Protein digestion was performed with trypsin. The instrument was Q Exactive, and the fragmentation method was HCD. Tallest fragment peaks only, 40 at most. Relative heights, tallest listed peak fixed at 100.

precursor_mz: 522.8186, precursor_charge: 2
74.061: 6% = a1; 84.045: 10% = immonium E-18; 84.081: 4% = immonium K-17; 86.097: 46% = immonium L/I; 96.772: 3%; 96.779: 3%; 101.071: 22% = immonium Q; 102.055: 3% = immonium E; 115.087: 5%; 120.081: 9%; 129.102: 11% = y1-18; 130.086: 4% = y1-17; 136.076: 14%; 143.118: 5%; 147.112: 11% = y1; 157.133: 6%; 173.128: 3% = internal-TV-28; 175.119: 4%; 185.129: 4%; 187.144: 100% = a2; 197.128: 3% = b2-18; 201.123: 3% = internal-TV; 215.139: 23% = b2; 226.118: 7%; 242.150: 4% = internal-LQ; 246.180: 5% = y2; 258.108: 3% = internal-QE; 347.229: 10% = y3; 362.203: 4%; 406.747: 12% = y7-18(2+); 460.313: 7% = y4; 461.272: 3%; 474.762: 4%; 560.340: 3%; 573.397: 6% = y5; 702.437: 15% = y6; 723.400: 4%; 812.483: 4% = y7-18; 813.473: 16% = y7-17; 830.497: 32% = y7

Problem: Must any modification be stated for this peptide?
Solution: Nope.

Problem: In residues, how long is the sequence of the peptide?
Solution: 9 amino acid residues.

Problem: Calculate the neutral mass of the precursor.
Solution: From (m/z − 1.00728) × 2 we get 1043.623 Da.

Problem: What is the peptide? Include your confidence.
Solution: TLQELLTVK
How sure: 99%

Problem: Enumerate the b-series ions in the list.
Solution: b2.

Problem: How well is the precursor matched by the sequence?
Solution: A theoretical m/z of 522.8186 puts the error at 0.0 ppm.

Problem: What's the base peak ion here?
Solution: It is a2 at m/z 187.144: the first 2 residues (TL), charge 1+, minus CO.

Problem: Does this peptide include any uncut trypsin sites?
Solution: Zero.